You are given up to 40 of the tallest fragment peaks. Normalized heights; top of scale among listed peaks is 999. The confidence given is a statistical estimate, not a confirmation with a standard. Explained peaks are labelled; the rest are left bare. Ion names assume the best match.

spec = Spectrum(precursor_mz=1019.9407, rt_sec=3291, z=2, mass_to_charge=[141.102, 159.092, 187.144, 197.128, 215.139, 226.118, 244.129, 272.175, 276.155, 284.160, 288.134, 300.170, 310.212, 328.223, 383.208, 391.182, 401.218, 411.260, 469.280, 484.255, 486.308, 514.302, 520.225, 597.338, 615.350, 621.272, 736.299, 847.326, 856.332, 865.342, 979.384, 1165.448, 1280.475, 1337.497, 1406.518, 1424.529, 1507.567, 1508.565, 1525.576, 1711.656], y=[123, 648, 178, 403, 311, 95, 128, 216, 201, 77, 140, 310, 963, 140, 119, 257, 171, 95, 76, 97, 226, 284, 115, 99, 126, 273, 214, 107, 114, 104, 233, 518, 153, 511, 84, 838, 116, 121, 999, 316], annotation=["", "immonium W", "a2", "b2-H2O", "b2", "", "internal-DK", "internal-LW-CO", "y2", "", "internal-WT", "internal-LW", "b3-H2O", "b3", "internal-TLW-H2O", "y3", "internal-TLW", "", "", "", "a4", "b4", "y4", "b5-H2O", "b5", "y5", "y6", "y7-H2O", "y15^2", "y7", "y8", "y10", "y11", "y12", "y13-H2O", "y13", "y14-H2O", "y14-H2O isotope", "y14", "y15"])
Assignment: LTLWTSGDGENEDTEDKE
Match probability: 0.99
Alternatives: none
Mods: none; Elemental formula: C84H127N21O38; Calculated monoisotopic mass: 2037.8651 Da; Precursor mass error: +0.9 ppm; From protein: 14-3-3 domain-containing protein (PLOB_00036840, A0ABN8SBA4); Protein's organism: Porites lobata; Specificity: one end was not made by the enzyme; Residues whose order the peaks leave open: L1-T2, G9-E10, K17-E18

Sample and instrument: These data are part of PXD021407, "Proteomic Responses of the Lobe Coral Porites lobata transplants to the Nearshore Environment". The sample material stems from Porites lobata. Experimental condition: material: coral fragment; extract: host S9 post-mitochondrial protein fraction, tryptic digest. Digestion protease: trypsin. Mass spectrometer Q Exactive, fragmentation HCD.